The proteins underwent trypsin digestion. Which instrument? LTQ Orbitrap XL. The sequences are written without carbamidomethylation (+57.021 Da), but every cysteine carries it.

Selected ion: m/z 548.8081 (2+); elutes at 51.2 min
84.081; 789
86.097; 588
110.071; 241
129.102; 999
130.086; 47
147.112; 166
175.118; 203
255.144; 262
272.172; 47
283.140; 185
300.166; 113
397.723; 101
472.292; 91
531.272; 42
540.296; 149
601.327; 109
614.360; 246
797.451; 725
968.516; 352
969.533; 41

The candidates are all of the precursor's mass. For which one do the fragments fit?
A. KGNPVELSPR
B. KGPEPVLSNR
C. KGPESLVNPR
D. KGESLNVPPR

It's A: KGNPVELSPR.

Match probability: 0.99
Identified fragments: immonium K-NH3 at 84.08, immonium L/I at 86.10, y1 at 175.12, y2-NH3 at 255.14, y2 at 272.17, b3-NH3 at 283.14, b3 at 300.17, y4 at 472.29, prec-NH3^2 at 540.30, y5 at 601.33, y7 at 797.45, y9 at 968.52